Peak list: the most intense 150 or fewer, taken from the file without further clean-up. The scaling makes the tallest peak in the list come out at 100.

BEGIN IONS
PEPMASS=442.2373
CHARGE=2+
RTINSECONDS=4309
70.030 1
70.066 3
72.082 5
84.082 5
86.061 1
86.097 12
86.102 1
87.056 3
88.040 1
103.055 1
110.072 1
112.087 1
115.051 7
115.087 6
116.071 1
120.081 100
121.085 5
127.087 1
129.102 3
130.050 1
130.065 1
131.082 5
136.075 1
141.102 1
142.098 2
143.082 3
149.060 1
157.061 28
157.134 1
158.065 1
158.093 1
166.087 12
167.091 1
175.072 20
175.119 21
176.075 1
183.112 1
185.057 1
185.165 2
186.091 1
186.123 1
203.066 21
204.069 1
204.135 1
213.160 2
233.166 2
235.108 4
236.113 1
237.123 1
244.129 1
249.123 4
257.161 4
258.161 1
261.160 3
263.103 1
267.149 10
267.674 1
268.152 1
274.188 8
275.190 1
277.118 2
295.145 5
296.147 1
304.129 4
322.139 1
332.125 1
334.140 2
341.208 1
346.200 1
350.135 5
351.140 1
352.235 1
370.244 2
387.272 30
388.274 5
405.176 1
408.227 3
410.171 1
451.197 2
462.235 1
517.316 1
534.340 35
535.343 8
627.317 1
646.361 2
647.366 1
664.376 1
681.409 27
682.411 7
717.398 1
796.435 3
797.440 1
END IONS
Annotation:
ion	m/z
y1 +R	175.119
y2 +V	274.188
y3 +L	387.272
y4 +F	534.340
y4++	267.674
y5 +F	681.409
y5++	341.208
y6 +D	796.435
b2 +SD	203.066
b3 +F	350.135
y1-NH3	158.093
y2-NH3	257.161
y3-NH3	370.244
y4-NH3	517.316
y5-NH3	664.376
b2-H2O	185.057
b3-H2O	332.125
a2	175.072
a3	322.139
int. LV-CO	185.165
int. LV	213.160
int. FL-CO	233.166
int. DF-CO	235.108
int. FL	261.160
int. DF	263.103
int. FF-CO	267.149
int. FF	295.145
int. FFL	408.227
int. DFF	410.171
immonium V	72.082
immonium L/I	86.097
immonium D	88.040
immonium R-NH3	112.087
immonium F	120.081
immonium F isotope	121.085
a2 isotope	176.075
b2 isotope	204.069
int. DF-CO isotope	236.113
int. FF-CO isotope	268.152
y2 isotope	275.190
int. FF isotope	296.147
b3 isotope	351.140
y3 isotope	388.274
y4 isotope	535.343
y5 isotope	682.411
y6 isotope	797.440
Candidates:
  SDFFLVR	confident
Modified residues: none | Calculated monoisotopic mass: 882.4600 Da | Precursor error: +0.1 ppm | Bonds covered: 6 of 6 | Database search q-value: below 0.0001 | Protein's organism: Paracoccus denitrificans | Neutral mass: 882.460 Da | Order taken from the database: none

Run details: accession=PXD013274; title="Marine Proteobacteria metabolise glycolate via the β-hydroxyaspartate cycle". Source organism: Paracoccus denitrificans PD1222. The sample: strain: PD1222; material: cells; time: mid-exponential phase; extract: SDS lysate, tryptic peptides (SP3). Protease used: trypsin. Spectra from Q Exactive.